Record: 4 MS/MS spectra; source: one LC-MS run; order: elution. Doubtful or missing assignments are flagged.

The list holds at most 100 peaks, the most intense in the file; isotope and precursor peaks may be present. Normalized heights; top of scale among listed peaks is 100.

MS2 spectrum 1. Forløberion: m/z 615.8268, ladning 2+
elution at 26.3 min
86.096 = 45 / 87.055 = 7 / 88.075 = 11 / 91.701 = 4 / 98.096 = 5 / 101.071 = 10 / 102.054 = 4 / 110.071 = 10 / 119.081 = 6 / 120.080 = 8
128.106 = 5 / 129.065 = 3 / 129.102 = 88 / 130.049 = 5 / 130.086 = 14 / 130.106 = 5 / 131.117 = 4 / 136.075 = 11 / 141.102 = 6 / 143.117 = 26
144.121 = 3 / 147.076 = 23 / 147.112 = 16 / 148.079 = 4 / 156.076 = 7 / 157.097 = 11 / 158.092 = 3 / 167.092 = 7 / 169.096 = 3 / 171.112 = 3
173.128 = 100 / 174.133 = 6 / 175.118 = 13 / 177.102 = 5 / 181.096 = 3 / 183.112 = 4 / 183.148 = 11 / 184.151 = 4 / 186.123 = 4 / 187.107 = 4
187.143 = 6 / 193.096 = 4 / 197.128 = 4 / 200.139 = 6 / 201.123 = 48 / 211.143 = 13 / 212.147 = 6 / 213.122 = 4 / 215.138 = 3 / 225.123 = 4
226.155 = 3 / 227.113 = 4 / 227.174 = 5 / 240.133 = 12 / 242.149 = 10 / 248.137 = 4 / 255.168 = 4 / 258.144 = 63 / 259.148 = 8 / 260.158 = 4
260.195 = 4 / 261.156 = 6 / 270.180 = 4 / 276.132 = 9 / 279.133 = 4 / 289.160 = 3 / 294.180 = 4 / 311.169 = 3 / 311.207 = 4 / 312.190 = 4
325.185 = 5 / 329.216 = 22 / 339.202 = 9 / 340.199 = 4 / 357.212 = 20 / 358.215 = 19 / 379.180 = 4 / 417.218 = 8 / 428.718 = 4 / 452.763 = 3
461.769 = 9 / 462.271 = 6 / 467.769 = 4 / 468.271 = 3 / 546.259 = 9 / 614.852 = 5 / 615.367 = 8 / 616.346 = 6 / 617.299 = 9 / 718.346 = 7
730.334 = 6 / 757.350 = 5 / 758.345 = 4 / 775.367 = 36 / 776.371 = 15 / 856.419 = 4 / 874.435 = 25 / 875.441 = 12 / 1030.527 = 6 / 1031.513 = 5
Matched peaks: 175.118 = y1 | 289.160 = y2 | 417.218 = y3 | 546.259 = y4 | 718.346 = y6 | 775.367 = y7 | 874.435 = y8 | 1030.527 = y10 | 201.123 = b2 | 258.144 = b3 | 357.212 = b4 | 158.092 = y1-NH3 | 757.350 = y7-H2O | 379.180 = y7-H2O²⁺ | 856.419 = y8-H2O | 428.718 = y8-H2O²⁺ | 183.112 = b2-H2O | 240.133 = b3-H2O | 339.202 = b4-H2O | 173.128 = a2 | 329.216 = a4 | 129.102 = int. GV-CO | 143.117 = int. IG-CO | 157.097 = int. GV | 171.112 = int. IG | 270.180 = int. IGV | 86.096 = imm(L/I) | 87.055 = imm(N) | 101.071 = imm(Q) | 102.054 = imm(E) | 130.106 = int. GV-CO+i | 144.121 = int. IG-CO+i | 174.133 = a2+i | 259.148 = b3+i | 776.371 = y7+i | 875.441 = y8+i
Assignment: SIGVVGTAEQNR
Posterior probability: 0.99
Formula: C50H87N17O19 | Bonds covered: 9 of 11

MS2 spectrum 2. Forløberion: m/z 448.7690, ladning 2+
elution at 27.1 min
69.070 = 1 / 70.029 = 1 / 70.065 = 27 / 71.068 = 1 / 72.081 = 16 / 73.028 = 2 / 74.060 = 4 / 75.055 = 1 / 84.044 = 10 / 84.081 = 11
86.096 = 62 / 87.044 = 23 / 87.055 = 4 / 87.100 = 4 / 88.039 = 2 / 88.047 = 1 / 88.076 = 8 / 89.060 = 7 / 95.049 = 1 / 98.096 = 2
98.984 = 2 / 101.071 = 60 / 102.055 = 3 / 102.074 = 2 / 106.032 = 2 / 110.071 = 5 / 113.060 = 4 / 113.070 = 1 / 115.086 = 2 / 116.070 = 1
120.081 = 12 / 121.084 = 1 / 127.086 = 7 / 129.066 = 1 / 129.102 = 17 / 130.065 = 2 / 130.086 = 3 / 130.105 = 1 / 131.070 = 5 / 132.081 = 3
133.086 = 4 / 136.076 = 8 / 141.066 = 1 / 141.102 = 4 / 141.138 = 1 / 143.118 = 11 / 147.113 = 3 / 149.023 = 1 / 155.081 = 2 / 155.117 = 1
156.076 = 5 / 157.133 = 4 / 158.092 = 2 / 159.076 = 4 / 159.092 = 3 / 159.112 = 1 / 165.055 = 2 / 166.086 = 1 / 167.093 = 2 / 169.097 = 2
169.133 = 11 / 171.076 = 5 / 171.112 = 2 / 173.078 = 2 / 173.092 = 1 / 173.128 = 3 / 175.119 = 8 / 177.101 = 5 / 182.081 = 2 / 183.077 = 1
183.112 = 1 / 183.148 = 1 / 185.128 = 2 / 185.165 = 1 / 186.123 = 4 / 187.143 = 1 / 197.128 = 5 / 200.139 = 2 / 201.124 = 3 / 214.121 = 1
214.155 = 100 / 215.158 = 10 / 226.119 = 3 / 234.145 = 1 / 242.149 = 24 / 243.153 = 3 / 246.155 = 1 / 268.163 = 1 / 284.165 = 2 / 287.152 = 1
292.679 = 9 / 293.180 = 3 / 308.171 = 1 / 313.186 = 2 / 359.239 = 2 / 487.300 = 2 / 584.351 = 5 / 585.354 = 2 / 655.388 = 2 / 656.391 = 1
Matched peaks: 175.119 = y1 | 246.155 = y2 | 359.239 = y3 | 487.300 = y4 | 584.351 = y5 | 292.679 = y5²⁺ | 655.388 = y6 | 129.066 = b1 | 242.149 = b2 | 313.186 = b3 | 158.092 = y1-NH3 | 284.165 = y5-NH3²⁺ | 101.071 = a1 | 214.155 = a2 | 141.102 = int. AP-CO | 157.133 = int. LA-CO | 169.097 = int. AP | 185.128 = int. LA | 226.119 = int. PQ | 70.065 = imm(P) | 84.044 = imm(Q-NH3) | 86.096 = imm(L/I) | 71.068 = imm(P)+i | 87.100 = imm(L/I)+i | 102.074 = a1+i | 215.158 = a2+i | 243.153 = b2+i | 293.180 = y5²⁺+i | 585.354 = y5+i | 656.391 = y6+i
Assignment: (cam)-ALAPQLAR
Posterior probability: 0.70
Other candidates: other, 0.30

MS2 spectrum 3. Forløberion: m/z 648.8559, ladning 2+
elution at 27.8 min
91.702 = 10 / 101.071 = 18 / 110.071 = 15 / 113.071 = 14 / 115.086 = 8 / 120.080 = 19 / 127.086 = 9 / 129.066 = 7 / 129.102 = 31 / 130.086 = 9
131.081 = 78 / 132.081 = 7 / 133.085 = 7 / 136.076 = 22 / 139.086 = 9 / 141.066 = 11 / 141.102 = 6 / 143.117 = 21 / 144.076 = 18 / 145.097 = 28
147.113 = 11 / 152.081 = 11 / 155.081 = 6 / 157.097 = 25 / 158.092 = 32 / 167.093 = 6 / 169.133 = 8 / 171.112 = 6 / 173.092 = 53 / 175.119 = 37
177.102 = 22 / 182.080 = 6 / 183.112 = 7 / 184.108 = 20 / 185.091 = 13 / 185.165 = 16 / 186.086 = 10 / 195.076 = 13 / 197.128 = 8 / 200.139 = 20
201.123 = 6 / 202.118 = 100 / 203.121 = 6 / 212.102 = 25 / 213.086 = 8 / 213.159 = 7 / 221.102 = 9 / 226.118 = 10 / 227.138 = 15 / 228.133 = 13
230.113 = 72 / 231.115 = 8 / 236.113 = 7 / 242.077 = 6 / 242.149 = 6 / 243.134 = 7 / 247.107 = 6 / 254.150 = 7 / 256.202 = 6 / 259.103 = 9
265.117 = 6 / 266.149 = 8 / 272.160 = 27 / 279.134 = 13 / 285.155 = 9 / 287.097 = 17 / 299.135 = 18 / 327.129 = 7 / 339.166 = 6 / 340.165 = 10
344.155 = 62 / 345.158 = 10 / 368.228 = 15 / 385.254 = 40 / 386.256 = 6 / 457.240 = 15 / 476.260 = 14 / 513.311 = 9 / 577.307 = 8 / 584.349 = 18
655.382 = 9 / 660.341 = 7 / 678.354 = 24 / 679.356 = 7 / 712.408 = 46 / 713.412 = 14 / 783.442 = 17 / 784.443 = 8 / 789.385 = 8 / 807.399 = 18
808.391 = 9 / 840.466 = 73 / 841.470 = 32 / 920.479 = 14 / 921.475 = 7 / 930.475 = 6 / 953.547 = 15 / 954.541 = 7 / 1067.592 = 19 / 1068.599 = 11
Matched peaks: 175.119 = y1 | 385.254 = y3 | 513.311 = y4 | 584.349 = y5 | 655.382 = y6 | 712.408 = y7 | 783.442 = y8 | 840.466 = y9 | 953.547 = y10 | 1067.592 = y11 | 230.113 = b2 | 344.155 = b3 | 457.240 = b4 | 158.092 = y1-NH3 | 368.228 = y3-NH3 | 212.102 = b2-H2O | 327.129 = b3-NH3 | 131.081 = a1 | 202.118 = a2 | 129.066 = int. GA | 143.117 = int. LG-CO | 171.112 = int. LG | 186.086 = int. AN | 200.139 = int. NL-CO | 226.118 = int. QP | 228.133 = int. NL | 242.149 = int. LGA | 285.155 = int. NLG | 101.071 = imm(Q) | 203.121 = a2+i | 231.115 = b2+i | 345.158 = b3+i | 386.256 = y3+i | 713.412 = y7+i | 784.443 = y8+i | 841.470 = y9+i | 1068.599 = y11+i
Assignment: (cam)-TANLGAGAAQPLR
Posterior probability: 0.65
Other candidates: other, 0.35

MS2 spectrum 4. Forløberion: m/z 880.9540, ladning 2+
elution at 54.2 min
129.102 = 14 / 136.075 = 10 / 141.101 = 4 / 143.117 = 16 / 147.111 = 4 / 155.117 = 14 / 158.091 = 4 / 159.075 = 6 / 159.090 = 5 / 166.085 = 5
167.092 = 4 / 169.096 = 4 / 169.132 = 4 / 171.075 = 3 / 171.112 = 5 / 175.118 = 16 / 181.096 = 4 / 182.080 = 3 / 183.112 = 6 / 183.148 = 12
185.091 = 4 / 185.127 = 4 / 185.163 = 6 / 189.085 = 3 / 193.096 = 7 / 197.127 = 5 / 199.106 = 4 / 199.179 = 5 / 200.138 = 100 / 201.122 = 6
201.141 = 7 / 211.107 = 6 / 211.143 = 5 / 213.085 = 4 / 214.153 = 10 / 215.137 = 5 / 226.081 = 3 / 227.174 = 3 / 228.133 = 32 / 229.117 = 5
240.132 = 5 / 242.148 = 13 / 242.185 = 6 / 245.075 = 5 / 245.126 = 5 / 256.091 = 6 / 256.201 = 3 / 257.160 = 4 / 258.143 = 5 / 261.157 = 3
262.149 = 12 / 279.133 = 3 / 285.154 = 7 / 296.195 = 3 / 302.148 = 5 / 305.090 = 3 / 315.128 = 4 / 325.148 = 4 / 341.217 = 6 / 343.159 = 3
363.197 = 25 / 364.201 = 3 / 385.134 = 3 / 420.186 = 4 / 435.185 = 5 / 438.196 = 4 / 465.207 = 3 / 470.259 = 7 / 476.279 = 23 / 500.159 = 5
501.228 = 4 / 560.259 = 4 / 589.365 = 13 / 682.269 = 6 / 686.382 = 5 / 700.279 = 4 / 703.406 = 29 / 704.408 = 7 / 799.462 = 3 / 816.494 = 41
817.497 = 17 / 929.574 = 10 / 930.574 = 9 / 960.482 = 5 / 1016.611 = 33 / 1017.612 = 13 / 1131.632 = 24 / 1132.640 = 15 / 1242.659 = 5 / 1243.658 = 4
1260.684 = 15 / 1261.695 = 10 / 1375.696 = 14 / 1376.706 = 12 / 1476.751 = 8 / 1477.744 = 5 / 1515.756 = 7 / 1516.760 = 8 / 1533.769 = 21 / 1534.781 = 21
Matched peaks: 175.118 = y1 | 262.149 = y2 | 363.197 = y3 | 476.279 = y4 | 589.365 = y5 | 703.406 = y6 | 816.494 = y7 | 929.574 = y8 | 1016.611 = y9 | 1131.632 = y10 | 1260.684 = y11 | 1375.696 = y12 | 1476.751 = y13 | 1533.769 = y14 | 228.133 = b2 | 285.154 = b3 | 501.228 = b5 | 158.091 = y1-NH3 | 245.126 = y2-NH3 | 686.382 = y6-NH3 | 799.462 = y7-NH3 | 1242.659 = y11-H2O | 1515.756 = y14-H2O | 200.138 = a2 | 257.160 = a3 | 143.117 = int. LG-CO | 159.075 = int. GT | 171.075 = int. TS-H2O | 171.112 = int. LG | 183.112 = int. SI-H2O | 189.085 = int. TS | 197.127 = int. LT-H2O | 199.179 = int. IL-CO | 201.122 = int. SI | 215.137 = int. LT | 227.174 = int. IL | 245.075 = int. DE | 341.217 = int. ILN | 201.141 = a2+i | 364.201 = y3+i | 704.408 = y6+i | 817.497 = y7+i | 930.574 = y8+i | 1017.612 = y9+i | 1132.640 = y10+i | 1243.658 = y11-H2O+i | 1261.695 = y11+i | 1376.706 = y12+i | 1477.744 = y13+i | 1516.760 = y14-H2O+i | 1534.781 = y14+i
Assignment: (cam)-GLGTDEDSILNLLTSR
Posterior probability: 0.70
Other candidates: other, 0.30

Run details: Proteolysis was carried out with trypsin. How were the ions fragmented? By HCD.